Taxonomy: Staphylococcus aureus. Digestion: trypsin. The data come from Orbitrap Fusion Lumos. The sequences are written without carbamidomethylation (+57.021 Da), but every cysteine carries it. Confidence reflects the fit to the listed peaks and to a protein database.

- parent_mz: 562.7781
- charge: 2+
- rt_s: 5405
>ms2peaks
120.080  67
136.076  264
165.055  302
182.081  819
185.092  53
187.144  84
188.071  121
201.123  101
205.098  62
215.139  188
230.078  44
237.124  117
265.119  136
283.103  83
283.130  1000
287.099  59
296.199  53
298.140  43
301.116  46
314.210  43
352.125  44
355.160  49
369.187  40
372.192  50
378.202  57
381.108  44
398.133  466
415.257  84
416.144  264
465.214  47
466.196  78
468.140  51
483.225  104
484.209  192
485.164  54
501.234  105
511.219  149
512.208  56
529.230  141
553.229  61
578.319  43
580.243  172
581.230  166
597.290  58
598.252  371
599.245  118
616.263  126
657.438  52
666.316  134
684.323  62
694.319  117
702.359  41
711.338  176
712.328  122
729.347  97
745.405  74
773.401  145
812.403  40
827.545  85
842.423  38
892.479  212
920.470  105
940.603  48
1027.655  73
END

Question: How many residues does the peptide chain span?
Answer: The peptide is 10 residues long.

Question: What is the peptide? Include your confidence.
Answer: {"EGNDISIITY": "99%"}

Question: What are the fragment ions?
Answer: 182.081 y1 | 283.130 y2 | 301.116 b3 | 416.144 b4 | 529.230 b5 | 616.263 b6 | 729.347 b7 | 842.423 b8 | 265.119 y2-H2O | 378.202 y3-H2O | 578.319 y5-H2O | 920.470 y8-H2O | 283.103 b3-H2O | 398.133 b4-H2O | 511.219 b5-H2O | 512.208 b5-NH3 | 598.252 b6-H2O | 599.245 b6-NH3 | 711.338 b7-H2O | 712.328 b7-NH3 | 501.234 a5 | 187.144 internal IT-CO | 201.123 internal IS | 215.139 internal IT | 230.078 internal ND | 287.099 internal GND | 296.199 internal ISI-H2O | 314.210 internal ISI | 415.257 internal SIIT | 136.076 imm. Y